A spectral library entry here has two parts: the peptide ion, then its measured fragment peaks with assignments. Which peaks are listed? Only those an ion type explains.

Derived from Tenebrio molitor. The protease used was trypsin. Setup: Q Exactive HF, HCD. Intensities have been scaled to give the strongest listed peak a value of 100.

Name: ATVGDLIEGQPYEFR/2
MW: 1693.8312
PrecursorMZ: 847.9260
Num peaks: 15
120.08 91 imm. F
136.08 61 imm. Y
173.09 26 b2+
175.12 39 y1+
254.15 51 b3-H2O+
272.12 27 int VGD
286.14 22 int GDL
322.19 33 y2+
539.28 22 b6-H2O+
711.35 79 y5+
896.42 83 y7+
1025.47 100 y8+
1138.55 74 y9+
1251.63 31 y10+
1423.69 35 y12+
Confidence in the match: very strong, 99%

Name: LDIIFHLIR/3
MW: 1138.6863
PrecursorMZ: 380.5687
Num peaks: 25
110.07 18 imm. H
120.08 17 imm. F
175.12 27 y1+
199.18 25 int II-CO
201.12 97 a2+
223.15 3 int HL-CO
227.18 9 int II
229.12 50 b2+
251.15 8 int HL
257.14 4 int FH-CO
269.68 47 y4++
285.13 16 int FH
288.20 18 y2+
342.20 5 b3+
343.21 26 y5++
384.26 3 y3-NH3+
398.22 18 int IFH
399.75 14 y6++
401.29 34 y3+
511.30 5 int IIFH
521.32 5 y4-NH3+
538.35 57 y4+
668.39 5 y5-NH3+
685.41 100 y5+
798.50 43 y6+
Confidence in the match: very strong, 99%

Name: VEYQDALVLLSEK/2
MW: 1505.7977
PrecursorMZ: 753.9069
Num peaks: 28
129.10 18 y1-H2O+
136.08 100 imm. Y
147.11 16 y1+
201.12 78 a2+
213.16 7 int LV
229.12 95 b2+
244.09 9 int QD
258.14 7 y2-H2O+
276.16 7 y2+
284.20 7 int ALV
292.13 28 int YQ
300.16 13 int DAL
315.13 6 int QDA
326.24 5 int LVL
363.19 43 y3+
392.18 9 b3+
399.22 15 int DALV
407.16 16 int YQD
476.27 34 y4+
549.32 10 y10-H2O++
589.35 46 y5+
688.42 34 y6+
801.51 25 y7+
872.55 24 y8+
987.57 70 y9+
1098.60 20 y10-NH3+
1115.63 26 y10+
1278.70 30 y11+
Confidence in the match: very strong, 99%

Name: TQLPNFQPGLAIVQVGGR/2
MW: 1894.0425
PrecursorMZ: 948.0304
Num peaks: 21
120.08 12 imm. F
157.13 6 int LA-CO
175.12 6 y1+
185.13 12 int LA
212.10 24 b2-H2O+
230.11 46 b2+
289.16 9 y3+
343.20 9 b3+
359.17 16 int PNF
388.23 5 y4+
487.23 22 int PNFQ
516.29 7 y5+
615.36 8 y6+
728.44 6 y7+
776.93 8 y15++
799.48 10 y8+
969.59 5 y10+
1066.64 100 y11+
1194.70 15 y12+
1341.77 8 y13+
1552.86 24 y15+
Confidence in the match: very strong, 99%

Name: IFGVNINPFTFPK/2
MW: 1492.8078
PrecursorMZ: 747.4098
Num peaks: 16
120.08 91 imm. F
129.10 75 y1-H2O+
147.11 17 y1+
214.12 16 int VN
228.13 14 int NI
233.16 100 a2+
244.16 46 y2+
261.16 50 b2+
271.14 19 int GVN
318.18 71 b3+
391.23 22 y3+
736.40 72 y6+
850.44 54 y7+
963.53 17 y8+
1077.57 47 y9+
1233.66 45 y11+
Confidence in the match: very strong, 99%